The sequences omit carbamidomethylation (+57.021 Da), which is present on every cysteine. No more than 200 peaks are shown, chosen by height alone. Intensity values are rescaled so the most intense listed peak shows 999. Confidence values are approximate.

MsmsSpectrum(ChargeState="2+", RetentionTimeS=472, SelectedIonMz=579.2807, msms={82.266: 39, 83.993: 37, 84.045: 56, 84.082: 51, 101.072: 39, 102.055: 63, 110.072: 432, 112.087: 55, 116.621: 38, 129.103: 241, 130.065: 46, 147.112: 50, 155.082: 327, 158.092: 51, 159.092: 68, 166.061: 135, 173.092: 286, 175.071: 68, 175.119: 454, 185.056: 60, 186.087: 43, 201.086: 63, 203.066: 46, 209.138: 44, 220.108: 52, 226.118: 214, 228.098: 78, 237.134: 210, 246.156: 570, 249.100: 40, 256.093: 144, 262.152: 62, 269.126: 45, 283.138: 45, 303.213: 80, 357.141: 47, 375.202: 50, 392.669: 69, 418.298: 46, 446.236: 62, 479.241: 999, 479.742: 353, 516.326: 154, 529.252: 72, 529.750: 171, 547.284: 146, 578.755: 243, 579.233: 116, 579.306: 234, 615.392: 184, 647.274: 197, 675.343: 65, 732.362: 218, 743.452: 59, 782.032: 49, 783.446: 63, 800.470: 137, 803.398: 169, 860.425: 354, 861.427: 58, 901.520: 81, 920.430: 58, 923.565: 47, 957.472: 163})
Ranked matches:
  AEPGAGQTAAER (99%)
Modified residues: none
Elemental formula: C46H76N16O19
Protein: FHA domain protein (MXAN_4649, Q1D3F8)
Location: 165-176
Protein's organism: Myxococcus xanthus
Residues the ladder does not order: A1-E2, A10-E11
Annotated peaks:
ion	m/z
imm(E-H2O)	84.045
imm(Q)	101.072
imm(E)	102.055
imm(R-NH3)	112.087
y1-NH3	158.092
a2	173.092
y1	175.119
internal GAG	186.087
b2	201.086
internal PGA	226.118
internal PGAG	283.138
y3	375.202
y4	446.236
y10(2+)	479.241
y10(2+) isotope	479.742
y5	547.284
y6	675.343
y7	732.362
y8	803.398
y9	860.425
y9 isotope	861.427
y10	957.472

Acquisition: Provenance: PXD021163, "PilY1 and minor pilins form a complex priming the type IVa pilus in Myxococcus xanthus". Organism: Myxococcus xanthus DK 1622. Cells lysed in 2% SLS at 95 °C, reduced (TCEP), alkylated (iodoacetamide), acetone precipitated, trypsin digested, C18 desalted; nanoLC C18 120 min gradient on Q Exactive Plus, data-dependent MS/MS, label-free quantification (iBAQ). Sample conditions: strain: DK1622 derivative. The digesting enzyme was trypsin.